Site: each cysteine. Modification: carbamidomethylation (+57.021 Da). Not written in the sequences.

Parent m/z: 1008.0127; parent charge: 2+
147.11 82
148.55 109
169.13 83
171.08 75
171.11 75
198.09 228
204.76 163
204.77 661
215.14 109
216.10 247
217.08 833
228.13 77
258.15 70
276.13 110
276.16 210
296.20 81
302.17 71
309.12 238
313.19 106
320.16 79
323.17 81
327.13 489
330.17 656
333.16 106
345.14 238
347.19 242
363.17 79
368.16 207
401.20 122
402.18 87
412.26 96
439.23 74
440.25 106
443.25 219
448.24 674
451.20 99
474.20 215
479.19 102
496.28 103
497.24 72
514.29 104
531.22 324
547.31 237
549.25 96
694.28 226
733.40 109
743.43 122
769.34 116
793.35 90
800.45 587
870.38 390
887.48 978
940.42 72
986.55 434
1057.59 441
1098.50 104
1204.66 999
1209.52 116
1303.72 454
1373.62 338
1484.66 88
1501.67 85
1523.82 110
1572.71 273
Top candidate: ESQFGYVFAVSGPVVTAEK
P(correct): 99%
Alternative assignments: none found
Molecular formula: C93H139N21O29
Precursor mass error: +3.0 ppm
Intensity explained: 69%
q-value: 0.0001
Stretches of unproven order: E1-S2, G5-Y6, P13-V14
Interpreted peaks: 147.11 (y1), 171.11 (internal AV), 198.09 (internal SQ-H2O), 216.10 (internal SQ), 217.08 (b2), 258.15 (y2-H2O), 276.13 (internal QF), 276.16 (y2), 296.20 (internal PVV), 320.16 (internal GYV), 327.13 (b3-H2O), 330.17 (y3-NH3), 333.16 (internal QFG), 345.14 (b3), 347.19 (y3), 363.17 (internal SQF), 368.16 (internal FGY), 401.20 (internal VTAE), 448.24 (y4), 474.20 (b4-H2O), 531.22 (b5-H2O), 547.31 (y5), 694.28 (b6-H2O), 743.43 (y7), 793.35 (b7-H2O), 800.45 (y8), 887.48 (y9), 940.42 (b8-H2O), 986.55 (y10), 1057.59 (y11), 1204.66 (y12), 1303.72 (y13), 1523.82 (y15)

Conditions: Digest: trypsin. Note that the instrument was Q Exactive.